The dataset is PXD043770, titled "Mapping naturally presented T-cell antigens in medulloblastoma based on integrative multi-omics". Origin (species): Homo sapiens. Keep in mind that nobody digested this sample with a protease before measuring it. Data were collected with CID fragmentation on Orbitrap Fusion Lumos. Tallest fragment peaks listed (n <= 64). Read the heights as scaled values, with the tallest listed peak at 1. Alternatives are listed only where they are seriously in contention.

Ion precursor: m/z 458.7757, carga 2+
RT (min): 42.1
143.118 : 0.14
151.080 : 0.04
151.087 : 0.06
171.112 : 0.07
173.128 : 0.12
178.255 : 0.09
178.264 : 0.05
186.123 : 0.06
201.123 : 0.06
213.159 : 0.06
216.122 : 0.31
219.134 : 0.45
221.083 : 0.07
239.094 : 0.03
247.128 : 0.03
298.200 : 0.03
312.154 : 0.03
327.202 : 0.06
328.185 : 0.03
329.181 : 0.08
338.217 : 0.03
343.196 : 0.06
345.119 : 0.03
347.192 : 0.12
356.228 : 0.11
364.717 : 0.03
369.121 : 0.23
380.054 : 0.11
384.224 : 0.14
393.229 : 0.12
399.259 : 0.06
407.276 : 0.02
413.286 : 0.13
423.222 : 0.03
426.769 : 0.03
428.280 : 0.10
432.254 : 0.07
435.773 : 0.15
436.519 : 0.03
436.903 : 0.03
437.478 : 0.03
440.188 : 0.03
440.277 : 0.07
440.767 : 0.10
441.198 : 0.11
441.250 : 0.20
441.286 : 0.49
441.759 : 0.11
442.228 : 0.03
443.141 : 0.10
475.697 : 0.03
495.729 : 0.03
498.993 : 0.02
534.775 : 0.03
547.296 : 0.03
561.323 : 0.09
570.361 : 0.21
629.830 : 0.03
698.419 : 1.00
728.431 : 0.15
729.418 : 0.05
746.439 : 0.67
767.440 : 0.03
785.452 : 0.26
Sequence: GLGKTLQSI (confidence 0.90) or GLGKTIQSI (confidence 0.10)
Mods: none | Precursor mass error: -2.3 ppm | Bonds covered: 5 of 8 | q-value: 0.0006 | Precursor neutral mass: 915.537 Da
Fragment assignments (best match): a2 at 143.118, b2 at 171.112, internal GK at 186.123, y2-18 at 201.123, y2 at 219.134, y3-18 at 329.181, b4-18 at 338.217, internal TLQ at 343.196, y3 at 347.192, b4 at 356.228, y7-18(2+) at 364.717, b8-18(2+) at 384.224, b8(2+) at 393.229, y5 at 561.323, b6 at 570.361, b7 at 698.419, y7-18 at 728.431, y7-17 at 729.418, y7 at 746.439, b8-18 at 767.440, b8 at 785.452